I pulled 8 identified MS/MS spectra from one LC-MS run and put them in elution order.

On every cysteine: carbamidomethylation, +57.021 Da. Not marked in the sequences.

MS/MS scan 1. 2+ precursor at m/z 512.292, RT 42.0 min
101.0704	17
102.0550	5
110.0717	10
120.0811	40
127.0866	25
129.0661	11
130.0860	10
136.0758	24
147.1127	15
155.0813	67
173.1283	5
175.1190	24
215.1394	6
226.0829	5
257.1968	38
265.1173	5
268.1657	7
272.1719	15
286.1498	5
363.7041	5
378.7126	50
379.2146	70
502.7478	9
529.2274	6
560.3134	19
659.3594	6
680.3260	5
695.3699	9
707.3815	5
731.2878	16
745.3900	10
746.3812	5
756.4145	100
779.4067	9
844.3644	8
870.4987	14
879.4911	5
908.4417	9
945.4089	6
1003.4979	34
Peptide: GPLPCVKPR
Estimated confidence: 98%
Alternatives: nothing close
Monoisotopic mass: 1022.5695 Da | Share of listed intensity explained: 40% | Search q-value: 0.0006 | Protein's organism: Drosophila melanogaster
Interpreted peaks:
101.0704	17	n/a
102.0550	5	n/a
110.0717	10	n/a
120.0811	40	n/a
127.0866	25	a2
129.0661	11	n/a
130.0860	10	n/a
136.0758	24	n/a
147.1127	15	n/a
155.0813	67	b2
173.1283	5	n/a
175.1190	24	y1
215.1394	6	n/a
226.0829	5	n/a
257.1968	38	n/a
265.1173	5	n/a
268.1657	7	b3
272.1719	15	y2
286.1498	5	n/a
363.7041	5	n/a
378.7126	50	y6(2+)
379.2146	70	n/a
502.7478	9	n/a
529.2274	6	n/a
560.3134	19	n/a
659.3594	6	y5
680.3260	5	n/a
695.3699	9	n/a
707.3815	5	n/a
731.2878	16	n/a
745.3900	10	n/a
746.3812	5	n/a
756.4145	100	y6
779.4067	9	n/a
844.3644	8	n/a
870.4987	14	n/a
879.4911	5	n/a
908.4417	9	n/a
945.4089	6	n/a
1003.4979	34	n/a

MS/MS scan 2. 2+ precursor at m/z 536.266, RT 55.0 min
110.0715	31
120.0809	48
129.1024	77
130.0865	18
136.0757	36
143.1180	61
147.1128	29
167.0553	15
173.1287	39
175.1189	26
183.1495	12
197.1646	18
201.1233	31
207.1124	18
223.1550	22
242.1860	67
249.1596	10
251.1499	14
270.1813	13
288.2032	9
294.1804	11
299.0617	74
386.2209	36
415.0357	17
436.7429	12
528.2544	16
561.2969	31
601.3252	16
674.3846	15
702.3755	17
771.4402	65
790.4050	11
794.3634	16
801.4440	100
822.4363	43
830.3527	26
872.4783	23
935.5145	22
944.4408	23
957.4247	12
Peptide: KLCDNFFK
Estimated confidence: 90%
Alternatives: nothing close
Monoisotopic mass: 1070.5219 Da | Share of listed intensity explained: 23% | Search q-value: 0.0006 | Protein's organism: Drosophila melanogaster
Interpreted peaks:
110.0715	31	n/a
120.0809	48	imm. F
129.1024	77	y1-H2O
130.0865	18	y1-NH3
136.0757	36	n/a
143.1180	61	n/a
147.1128	29	y1
167.0553	15	n/a
173.1287	39	n/a
175.1189	26	n/a
183.1495	12	n/a
197.1646	18	n/a
201.1233	31	n/a
207.1124	18	n/a
223.1550	22	n/a
242.1860	67	b2
249.1596	10	n/a
251.1499	14	n/a
270.1813	13	n/a
288.2032	9	n/a
294.1804	11	y2
299.0617	74	n/a
386.2209	36	n/a
415.0357	17	n/a
436.7429	12	n/a
528.2544	16	n/a
561.2969	31	n/a
601.3252	16	n/a
674.3846	15	n/a
702.3755	17	n/a
771.4402	65	n/a
790.4050	11	n/a
794.3634	16	n/a
801.4440	100	n/a
822.4363	43	n/a
830.3527	26	y6
872.4783	23	n/a
935.5145	22	n/a
944.4408	23	n/a
957.4247	12	n/a

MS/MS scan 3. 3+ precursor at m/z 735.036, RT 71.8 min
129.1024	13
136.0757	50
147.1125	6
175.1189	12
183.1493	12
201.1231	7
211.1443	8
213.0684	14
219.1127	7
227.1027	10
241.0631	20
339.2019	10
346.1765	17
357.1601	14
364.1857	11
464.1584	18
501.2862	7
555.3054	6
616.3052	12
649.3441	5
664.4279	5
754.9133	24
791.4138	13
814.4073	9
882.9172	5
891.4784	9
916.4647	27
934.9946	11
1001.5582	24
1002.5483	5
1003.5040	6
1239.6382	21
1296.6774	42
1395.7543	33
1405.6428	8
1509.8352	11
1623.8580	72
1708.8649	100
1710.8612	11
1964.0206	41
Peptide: LSYMPVCLPAKEPTPWADK
Estimated confidence: 90%
Alternatives: nothing close
Monoisotopic mass: 2202.0853 Da | Share of listed intensity explained: 35% | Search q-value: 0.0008 | Protein's organism: Drosophila melanogaster
Interpreted peaks:
129.1024	13	y1-H2O
136.0757	50	imm. Y
147.1125	6	y1
175.1189	12	n/a
183.1493	12	n/a
201.1231	7	b2
211.1443	8	n/a
213.0684	14	n/a
219.1127	7	n/a
227.1027	10	n/a
241.0631	20	n/a
339.2019	10	n/a
346.1765	17	b3-H2O
357.1601	14	int. PVC
364.1857	11	b3
464.1584	18	n/a
501.2862	7	n/a
555.3054	6	n/a
616.3052	12	y5
649.3441	5	n/a
664.4279	5	n/a
754.9133	24	n/a
791.4138	13	n/a
814.4073	9	y7
882.9172	5	n/a
891.4784	9	n/a
916.4647	27	n/a
934.9946	11	n/a
1001.5582	24	n/a
1002.5483	5	n/a
1003.5040	6	n/a
1239.6382	21	y11
1296.6774	42	n/a
1395.7543	33	n/a
1405.6428	8	n/a
1509.8352	11	n/a
1623.8580	72	n/a
1708.8649	100	y15
1710.8612	11	n/a
1964.0206	41	n/a

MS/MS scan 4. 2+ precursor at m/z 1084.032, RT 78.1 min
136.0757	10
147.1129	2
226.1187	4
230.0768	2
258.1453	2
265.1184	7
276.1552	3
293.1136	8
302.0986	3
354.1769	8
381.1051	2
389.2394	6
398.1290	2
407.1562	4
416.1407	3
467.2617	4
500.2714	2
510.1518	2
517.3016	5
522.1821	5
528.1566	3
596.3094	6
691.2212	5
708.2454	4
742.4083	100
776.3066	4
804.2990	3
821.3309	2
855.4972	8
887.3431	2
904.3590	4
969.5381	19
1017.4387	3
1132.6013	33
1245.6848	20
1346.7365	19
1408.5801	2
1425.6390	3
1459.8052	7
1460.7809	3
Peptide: YENDGELTLYNIPQQLEK
Estimated confidence: 99%
Alternatives: nothing close
Monoisotopic mass: 2166.0481 Da | Share of listed intensity explained: 91% | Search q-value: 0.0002 | Protein's organism: Drosophila melanogaster
Interpreted peaks:
136.0757	10	imm. Y
147.1129	2	y1
226.1187	4	int. PQ
230.0768	2	int. ND
258.1453	2	y2-H2O
265.1184	7	a2
276.1552	3	y2
293.1136	8	b2
302.0986	3	int. DGE
354.1769	8	int. PQQ
381.1051	2	n/a
389.2394	6	y3
398.1290	2	n/a
407.1562	4	b3
416.1407	3	int. ENDG
467.2617	4	int. IPQQ
500.2714	2	y4-NH3
510.1518	2	n/a
517.3016	5	y4
522.1821	5	b4
528.1566	3	n/a
596.3094	6	n/a
691.2212	5	b6-NH3
708.2454	4	b6
742.4083	100	y6
776.3066	4	n/a
804.2990	3	b7-NH3
821.3309	2	b7
855.4972	8	y7
887.3431	2	n/a
904.3590	4	b8-H2O
969.5381	19	y8
1017.4387	3	n/a
1132.6013	33	y9
1245.6848	20	y10
1346.7365	19	y11
1408.5801	2	n/a
1425.6390	3	b12
1459.8052	7	y12
1460.7809	3	n/a

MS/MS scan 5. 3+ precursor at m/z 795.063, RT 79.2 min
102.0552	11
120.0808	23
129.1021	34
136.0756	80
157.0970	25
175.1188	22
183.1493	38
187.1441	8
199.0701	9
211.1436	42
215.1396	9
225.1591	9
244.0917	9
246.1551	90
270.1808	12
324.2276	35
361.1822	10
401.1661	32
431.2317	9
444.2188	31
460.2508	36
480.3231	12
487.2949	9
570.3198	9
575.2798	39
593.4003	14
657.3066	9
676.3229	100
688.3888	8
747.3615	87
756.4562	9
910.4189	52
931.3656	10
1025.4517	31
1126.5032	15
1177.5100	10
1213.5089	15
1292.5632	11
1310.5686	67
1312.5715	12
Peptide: GVLPILYTSEPSTDYATDVDAR
Estimated confidence: 99%
Alternatives: nothing close
Monoisotopic mass: 2382.1591 Da | Share of listed intensity explained: 83% | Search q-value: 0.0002 | Protein's organism: Drosophila melanogaster
Interpreted peaks:
102.0552	11	imm. E
120.0808	23	n/a
129.1021	34	a2
136.0756	80	imm. Y
157.0970	25	b2
175.1188	22	y1
183.1493	38	int. LP-CO
187.1441	8	n/a
199.0701	9	n/a
211.1436	42	int. LP
215.1396	9	n/a
225.1591	9	n/a
244.0917	9	n/a
246.1551	90	y2
270.1808	12	b3
324.2276	35	int. LPI
361.1822	10	y3
401.1661	32	int. SEPS
431.2317	9	n/a
444.2188	31	n/a
460.2508	36	y4
480.3231	12	b5
487.2949	9	n/a
570.3198	9	n/a
575.2798	39	y5
593.4003	14	b6
657.3066	9	n/a
676.3229	100	y6
688.3888	8	n/a
747.3615	87	y7
756.4562	9	b7
910.4189	52	y8
931.3656	10	n/a
1025.4517	31	y9
1126.5032	15	y10
1177.5100	10	n/a
1213.5089	15	n/a
1292.5632	11	y12-H2O
1310.5686	67	y12
1312.5715	12	n/a

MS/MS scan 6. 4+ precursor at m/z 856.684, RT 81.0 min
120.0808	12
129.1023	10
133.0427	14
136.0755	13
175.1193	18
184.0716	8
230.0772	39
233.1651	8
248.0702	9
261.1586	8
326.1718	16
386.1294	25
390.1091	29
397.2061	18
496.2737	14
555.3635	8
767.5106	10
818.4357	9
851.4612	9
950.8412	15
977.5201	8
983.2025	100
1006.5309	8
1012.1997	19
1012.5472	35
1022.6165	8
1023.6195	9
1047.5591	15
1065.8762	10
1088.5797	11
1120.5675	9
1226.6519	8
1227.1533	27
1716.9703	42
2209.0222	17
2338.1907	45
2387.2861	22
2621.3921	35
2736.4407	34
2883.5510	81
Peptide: NDCSPLDAVLVM[Oxidation]NFDRPKPNQNDVIAVPLR
Estimated confidence: 90%
Alternatives: nothing close
Monoisotopic mass: 3422.7075 Da | Share of listed intensity explained: 46% | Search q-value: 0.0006 | Protein's organism: Drosophila melanogaster
Interpreted peaks:
120.0808	12	imm. F
129.1023	10	n/a
133.0427	14	imm. C(cam)
136.0755	13	n/a
175.1193	18	y1
184.0716	8	n/a
230.0772	39	b2
233.1651	8	n/a
248.0702	9	n/a
261.1586	8	n/a
326.1718	16	int. PLD
386.1294	25	n/a
390.1091	29	b3
397.2061	18	int. PLDA
496.2737	14	int. PLDAV
555.3635	8	y5
767.5106	10	y7
818.4357	9	n/a
851.4612	9	n/a
950.8412	15	y25(3+)
977.5201	8	n/a
983.2025	100	y26(3+)
1006.5309	8	n/a
1012.1997	19	y27(3+)
1012.5472	35	n/a
1022.6165	8	n/a
1023.6195	9	n/a
1047.5591	15	n/a
1065.8762	10	n/a
1088.5797	11	y19-CH4SO(2+)
1120.5675	9	y19(2+)
1226.6519	8	y21(2+)
1227.1533	27	n/a
1716.9703	42	y15
2209.0222	17	n/a
2338.1907	45	n/a
2387.2861	22	n/a
2621.3921	35	n/a
2736.4407	34	n/a
2883.5510	81	n/a

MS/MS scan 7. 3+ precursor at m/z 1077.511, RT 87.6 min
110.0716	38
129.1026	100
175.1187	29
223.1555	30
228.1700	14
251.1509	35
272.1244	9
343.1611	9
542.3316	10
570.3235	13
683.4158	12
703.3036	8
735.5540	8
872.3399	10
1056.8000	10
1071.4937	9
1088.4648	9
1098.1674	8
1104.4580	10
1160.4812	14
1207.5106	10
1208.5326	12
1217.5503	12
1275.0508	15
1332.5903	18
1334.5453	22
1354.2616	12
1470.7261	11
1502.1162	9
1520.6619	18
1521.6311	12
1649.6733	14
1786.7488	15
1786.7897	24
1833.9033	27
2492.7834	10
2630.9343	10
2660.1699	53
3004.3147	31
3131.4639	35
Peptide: VKDQVIDIM[Oxidation]SWIHESVQETCLSYYDR
Estimated confidence: 90%
Alternatives: nothing close
Monoisotopic mass: 3229.5060 Da | Share of listed intensity explained: 35% | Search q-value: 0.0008 | Protein's organism: Drosophila melanogaster
Interpreted peaks:
110.0716	38	imm. H
129.1026	100	n/a
175.1187	29	y1
223.1555	30	n/a
228.1700	14	b2
251.1509	35	n/a
272.1244	9	n/a
343.1611	9	int. DQV
542.3316	10	a5
570.3235	13	b5
683.4158	12	b6
703.3036	8	y5
735.5540	8	n/a
872.3399	10	n/a
1056.8000	10	n/a
1071.4937	9	prec-H2O(3+)
1088.4648	9	n/a
1098.1674	8	n/a
1104.4580	10	n/a
1160.4812	14	y18(2+)
1207.5106	10	n/a
1208.5326	12	y19-NH3(2+)
1217.5503	12	n/a
1275.0508	15	n/a
1332.5903	18	n/a
1334.5453	22	y10
1354.2616	12	n/a
1470.7261	11	n/a
1502.1162	9	n/a
1520.6619	18	y12
1521.6311	12	n/a
1649.6733	14	n/a
1786.7488	15	n/a
1786.7897	24	y14
1833.9033	27	n/a
2492.7834	10	n/a
2630.9343	10	n/a
2660.1699	53	n/a
3004.3147	31	n/a
3131.4639	35	y25

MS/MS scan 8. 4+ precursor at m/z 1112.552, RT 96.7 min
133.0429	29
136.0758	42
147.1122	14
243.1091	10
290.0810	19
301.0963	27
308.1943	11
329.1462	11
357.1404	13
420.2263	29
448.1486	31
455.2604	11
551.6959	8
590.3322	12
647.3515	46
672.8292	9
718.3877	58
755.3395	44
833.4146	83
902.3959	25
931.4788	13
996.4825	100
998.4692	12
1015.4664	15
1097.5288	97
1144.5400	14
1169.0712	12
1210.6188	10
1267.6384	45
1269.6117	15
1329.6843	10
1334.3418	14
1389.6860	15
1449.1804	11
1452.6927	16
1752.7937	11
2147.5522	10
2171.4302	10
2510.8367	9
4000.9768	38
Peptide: ASCEPPIFLELSYYGTCAEERPIVLVGQGITYDAGGLCLK
Estimated confidence: 90%
Alternatives: nothing close
Monoisotopic mass: 4446.1586 Da | Share of listed intensity explained: 76% | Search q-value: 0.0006 | Protein's organism: Drosophila melanogaster
Interpreted peaks:
133.0429	29	imm. C(cam)
136.0758	42	imm. Y
147.1122	14	y1
243.1091	10	int. GQG
290.0810	19	int. CE
301.0963	27	b3-H2O
308.1943	11	int. PPI
329.1462	11	n/a
357.1404	13	n/a
420.2263	29	y3
448.1486	31	b4
455.2604	11	n/a
551.6959	8	n/a
590.3322	12	y5
647.3515	46	y6
672.8292	9	n/a
718.3877	58	y7
755.3395	44	b7
833.4146	83	y8
902.3959	25	b8
931.4788	13	n/a
996.4825	100	y9
998.4692	12	n/a
1015.4664	15	n/a
1097.5288	97	y10
1144.5400	14	b10
1169.0712	12	n/a
1210.6188	10	y11
1267.6384	45	y12
1269.6117	15	n/a
1329.6843	10	n/a
1334.3418	14	n/a
1389.6860	15	n/a
1449.1804	11	n/a
1452.6927	16	y14
1752.7937	11	n/a
2147.5522	10	n/a
2171.4302	10	n/a
2510.8367	9	n/a
4000.9768	38	n/a

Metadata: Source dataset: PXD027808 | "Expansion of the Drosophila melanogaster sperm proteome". The sample is from Drosophila melanogaster. Proteomic analysis of sperm isolated from seminal vesicles of Drosophila melanogaster males to expand the sperm proteome. Sperm came from 7-day-old virgin and mated males, about 300 males pooled per replicate, with two biological replicates per condition planned. Sperm in LDS buffer with reducing agent, 1D SDS-PAGE, in-gel trypsin digestion; nano C18 EASY-spray column, 120 min acetonitrile gradient; Q Exactive, data-dependent Top 20 MS/MS. Recorded for this sample: strain: w1118; material: sperm from seminal vesicles; time: 7 days old; medium: cornmeal medium. Proteolysis: trypsin. Acquisition was done on Q Exactive.